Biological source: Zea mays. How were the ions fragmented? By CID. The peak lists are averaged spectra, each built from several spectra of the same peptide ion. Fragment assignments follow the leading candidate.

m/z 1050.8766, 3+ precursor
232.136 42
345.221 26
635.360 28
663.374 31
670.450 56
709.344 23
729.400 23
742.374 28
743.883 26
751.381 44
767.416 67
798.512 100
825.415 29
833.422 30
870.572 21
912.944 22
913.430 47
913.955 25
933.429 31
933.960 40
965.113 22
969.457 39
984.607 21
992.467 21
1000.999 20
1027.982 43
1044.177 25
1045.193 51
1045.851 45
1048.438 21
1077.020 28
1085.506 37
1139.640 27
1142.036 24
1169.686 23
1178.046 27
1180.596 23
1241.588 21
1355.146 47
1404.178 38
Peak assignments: y(2) +GR (232.136), y(3) +L (345.221), y(6) +ILV (670.450), y(8) +GA (798.512), y(13)++ (635.360), y(15)++ +C(+57.02)G (743.883), y(16)++ +Y (825.415), y(21)++ (1085.506), b(7) (767.416), b(14)++ (751.381), b(16)++ +YC(+57.02) (912.944), y(21)-NH3++ (1077.020), b(14)-H2O++ (742.374), precursor-NH3+++ (1045.193)
Proposed peptide: FAQGHLITLFSATNYC(+57.02)GTANNAGAILVLGR [high]
Explained intensity: 44%
Order taken from the database: F1-I7, T8-L9, F10-N14, T18-A22, G23-A24, I25-V27, G29-R30